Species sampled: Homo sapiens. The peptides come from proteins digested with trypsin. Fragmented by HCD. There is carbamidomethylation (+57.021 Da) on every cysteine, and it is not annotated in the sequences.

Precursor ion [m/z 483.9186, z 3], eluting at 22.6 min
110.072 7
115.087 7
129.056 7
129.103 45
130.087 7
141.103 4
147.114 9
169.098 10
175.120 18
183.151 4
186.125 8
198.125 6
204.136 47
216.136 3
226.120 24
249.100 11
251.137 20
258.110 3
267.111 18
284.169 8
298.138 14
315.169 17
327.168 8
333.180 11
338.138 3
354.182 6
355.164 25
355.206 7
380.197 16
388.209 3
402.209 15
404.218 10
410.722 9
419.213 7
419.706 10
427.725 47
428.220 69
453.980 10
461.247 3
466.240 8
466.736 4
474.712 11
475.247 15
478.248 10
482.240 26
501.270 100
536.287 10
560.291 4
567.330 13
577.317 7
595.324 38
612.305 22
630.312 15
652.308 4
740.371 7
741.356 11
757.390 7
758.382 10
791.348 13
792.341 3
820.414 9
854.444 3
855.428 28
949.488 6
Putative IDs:
1. SKEHLPQQ[Deamidated]PAEGK (0.99)
Mods: deamidation on Q8
Theoretical neutral mass: 1448.7260 Da
Precursor error: +5.5 ppm
Observed mass: 1448.734 Da
Labelled peaks: 110.072 = imm. H | 129.103 = y1-H2O | 130.087 = y1-NH3 | 141.103 = int(PA-CO) | 147.114 = y1 | 169.098 = int(PA) | 186.125 = y2-H2O | 198.125 = b2-H2O | 204.136 = y2 | 216.136 = b2 | 226.120 = int(PQ) | 249.100 = int(EH-H2O) | 251.137 = y5++ | 258.110 = int(QQ[Deamidated]) | 267.111 = int(EH) | 315.169 = y3-H2O | 327.168 = b3-H2O | 333.180 = y3 | 355.164 = int(PQQ[Deamidated]) | 380.197 = int(EHL) | 402.209 = b7-NH3++ | 404.218 = y4 | 410.722 = b7++ | 419.213 = y8-H2O++ | 419.706 = y8-NH3++ | 428.220 = y8++ | 466.240 = b8-H2O++ | 466.736 = b8-NH3++ | 475.247 = b8++ | 478.248 = precursor-NH3+++ | 482.240 = b4 | 501.270 = y5 | 567.330 = a5 | 577.317 = b5-H2O | 595.324 = b5 | 612.305 = y6-H2O | 630.312 = y6 | 740.371 = y7-H2O | 741.356 = y7-NH3 | 758.382 = y7 | 855.428 = y8 | 949.488 = b8